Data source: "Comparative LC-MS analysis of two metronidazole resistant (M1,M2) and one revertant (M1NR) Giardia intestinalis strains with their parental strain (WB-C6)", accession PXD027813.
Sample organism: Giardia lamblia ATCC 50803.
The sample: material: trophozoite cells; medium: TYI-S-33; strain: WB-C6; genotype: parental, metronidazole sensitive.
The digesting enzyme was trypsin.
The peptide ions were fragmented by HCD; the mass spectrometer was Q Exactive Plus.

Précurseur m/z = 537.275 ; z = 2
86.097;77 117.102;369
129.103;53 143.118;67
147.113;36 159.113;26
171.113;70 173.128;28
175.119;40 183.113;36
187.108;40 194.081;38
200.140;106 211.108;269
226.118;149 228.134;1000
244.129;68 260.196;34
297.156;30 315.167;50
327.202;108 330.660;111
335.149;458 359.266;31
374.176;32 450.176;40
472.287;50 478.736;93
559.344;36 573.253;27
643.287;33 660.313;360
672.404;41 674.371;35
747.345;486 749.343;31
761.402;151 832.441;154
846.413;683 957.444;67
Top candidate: VQVSPLDC[+57.0215]R
How sure: almost certain, 99%
Modified residues: carbamidomethylation on C8 | Chemical formula: C44H76N14O15S | Backbone bonds with an ion: 6 of 8 | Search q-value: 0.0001 | Protein match: pyruvate dehydrogenase (NADP(+)) (GL50803_00114609, E2RTZ1) | Location: 780-788 | Taxon: Giardia intestinalis | Neutral mass: 1072.535 Da | Residues whose order the peaks leave open: V1-Q2, P5-L6
Peak labels:
86.097;77[L/I immonium] 117.102;369[none]
129.103;53[none] 143.118;67[none]
147.113;36[none] 159.113;26[VS-CO internal]
171.113;70[none] 173.128;28[none]
175.119;40[y1] 183.113;36[none]
187.108;40[VS internal] 194.081;38[none]
200.140;106[a2] 211.108;269[b2-NH3]
226.118;149[none] 228.134;1000[b2]
244.129;68[none] 260.196;34[none]
297.156;30[QVS-H2O internal] 315.167;50[QVS internal]
327.202;108[b3] 330.660;111[y5++]
335.149;458[y2] 359.266;31[none]
374.176;32[y6++] 450.176;40[y3]
472.287;50[none] 478.736;93[y8-H2O++]
559.344;36[none] 573.253;27[none]
643.287;33[y5-NH3] 660.313;360[y5]
672.404;41[none] 674.371;35[none]
747.345;486[y6] 749.343;31[none]
761.402;151[none] 832.441;154[none]
846.413;683[y7] 957.444;67[y8-NH3]